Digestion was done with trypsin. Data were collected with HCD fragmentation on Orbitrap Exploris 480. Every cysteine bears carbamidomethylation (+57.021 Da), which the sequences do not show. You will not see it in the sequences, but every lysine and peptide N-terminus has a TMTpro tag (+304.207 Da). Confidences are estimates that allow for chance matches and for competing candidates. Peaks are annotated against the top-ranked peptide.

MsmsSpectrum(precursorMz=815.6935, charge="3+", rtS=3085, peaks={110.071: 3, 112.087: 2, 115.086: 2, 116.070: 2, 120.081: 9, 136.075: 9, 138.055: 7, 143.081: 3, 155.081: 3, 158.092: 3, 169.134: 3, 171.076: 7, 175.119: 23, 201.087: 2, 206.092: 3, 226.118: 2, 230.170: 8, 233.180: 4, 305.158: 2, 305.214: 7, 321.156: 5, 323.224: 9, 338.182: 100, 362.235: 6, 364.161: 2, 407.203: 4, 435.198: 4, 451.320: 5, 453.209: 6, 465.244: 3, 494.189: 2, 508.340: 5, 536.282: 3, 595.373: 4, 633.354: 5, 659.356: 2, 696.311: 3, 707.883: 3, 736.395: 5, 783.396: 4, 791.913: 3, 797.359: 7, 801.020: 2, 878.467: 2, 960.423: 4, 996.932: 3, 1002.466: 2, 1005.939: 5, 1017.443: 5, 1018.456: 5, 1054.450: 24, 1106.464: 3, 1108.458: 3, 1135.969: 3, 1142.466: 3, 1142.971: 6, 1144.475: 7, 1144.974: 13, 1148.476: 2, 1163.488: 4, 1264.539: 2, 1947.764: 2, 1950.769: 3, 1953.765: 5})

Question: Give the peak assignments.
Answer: immonium R-17 at 112.087, immonium F at 120.081, immonium Y at 136.075, GP internal at 155.081, y1-17 at 158.092, y1 at 175.119, PQ internal at 226.118, y4(2+) at 305.158, tag ion at 305.214, y2-17 at 321.156, y2 at 338.182, y3-18 at 435.198, y3 at 453.209, b1 at 465.244, b2 at 536.282, b3 at 696.311, b4 at 797.359, b5 at 960.423, b14(2+) at 996.932, b6 at 1017.443, b6 M+1 at 1018.456, b15(2+) at 1054.450, y8-17 at 1106.464, y9-17 at 1163.488, y10-17 at 1264.539

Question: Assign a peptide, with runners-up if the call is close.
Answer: CACTYGFTGPQCERDYR (confident, 99%)

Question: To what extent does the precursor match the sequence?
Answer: The error is -1.9 ppm relative to the theoretical m/z of 815.6950.

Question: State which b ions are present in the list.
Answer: b1, b2, b3, b4, b5, b6, b14 and b15.

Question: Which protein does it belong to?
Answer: Fibrillin-1 (FBN1, P35555), residues 166 to 182.

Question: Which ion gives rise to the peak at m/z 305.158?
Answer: m/z 305.158 is labelled y4(2+), which refers to the last 4 residues (RDYR), charge 2+.